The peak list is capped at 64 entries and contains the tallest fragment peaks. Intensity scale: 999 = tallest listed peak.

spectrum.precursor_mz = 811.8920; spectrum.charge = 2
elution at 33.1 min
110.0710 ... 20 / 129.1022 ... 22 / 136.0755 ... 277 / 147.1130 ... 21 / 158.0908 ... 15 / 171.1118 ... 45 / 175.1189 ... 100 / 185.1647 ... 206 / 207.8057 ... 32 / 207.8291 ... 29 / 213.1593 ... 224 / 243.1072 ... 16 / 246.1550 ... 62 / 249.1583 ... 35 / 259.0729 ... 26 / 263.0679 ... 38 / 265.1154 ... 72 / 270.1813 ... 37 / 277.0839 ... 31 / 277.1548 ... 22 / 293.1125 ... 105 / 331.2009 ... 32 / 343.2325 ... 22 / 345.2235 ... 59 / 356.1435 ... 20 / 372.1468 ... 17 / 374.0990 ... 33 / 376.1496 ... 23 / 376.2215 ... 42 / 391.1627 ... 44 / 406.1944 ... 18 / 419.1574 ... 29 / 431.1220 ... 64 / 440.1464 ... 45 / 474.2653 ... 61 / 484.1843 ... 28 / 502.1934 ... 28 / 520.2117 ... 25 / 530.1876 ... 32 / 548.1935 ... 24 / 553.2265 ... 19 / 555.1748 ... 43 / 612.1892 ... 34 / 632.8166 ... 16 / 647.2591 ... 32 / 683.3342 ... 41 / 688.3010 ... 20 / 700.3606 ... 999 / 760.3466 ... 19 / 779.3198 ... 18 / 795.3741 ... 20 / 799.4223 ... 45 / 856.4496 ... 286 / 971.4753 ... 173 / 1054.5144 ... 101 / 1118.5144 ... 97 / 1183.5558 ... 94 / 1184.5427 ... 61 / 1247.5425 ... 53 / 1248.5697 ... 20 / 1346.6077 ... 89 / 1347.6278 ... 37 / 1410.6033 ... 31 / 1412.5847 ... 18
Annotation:
m/z 175.1189: y(1)+
m/z 246.1550: y(2)+
m/z 345.2235: y(3)+
m/z 474.2653: y(4)+
m/z 700.3606: y(6)+
m/z 799.4223: y(7)+
m/z 856.4496: y(8)+
m/z 971.4753: y(9)+
m/z 1118.5144: y(10)+
m/z 1247.5425: y(11)+
m/z 1410.6033: y(12)+
m/z 213.1593: b(2)+
m/z 376.2215: b(3)+
m/z 158.0908: y(1)-NH3+
m/z 683.3342: y(6)-NH3+
m/z 1054.5144: y(10)-CH4SO+
m/z 1183.5558: y(11)-CH4SO+
m/z 760.3466: b(7)-CH4SO+
m/z 185.1647: a(2)+
m/z 171.1118: int. VA
m/z 249.1583: int. LY-CO
m/z 259.0729: int. EM(ox)-H2O
m/z 263.0679: int. M(ox)D
m/z 265.1154: int. YE-CO
m/z 277.0839: int. EM(ox)
m/z 277.1548: int. LY
m/z 293.1125: int. YE
m/z 356.1435: int. PEE
m/z 406.1944: int. LYE
m/z 419.1574: int. M(ox)DGV
m/z 440.1464: int. YEM(ox)
m/z 553.2265: int. LYEM(ox)
m/z 555.1748: int. YEM(ox)D
m/z 136.0755: Y immonium
Match: VLYEM(ox)DGVPEEVAR, probability 0.99
Mass error: +2.3 ppm
Cleavages seen: 11 of 13
Stretches of unproven order: V1-L2, P9-E10

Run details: The protein sample was treated with trypsin for digestion. The instrument was Q Exactive, and the fragmentation method was HCD.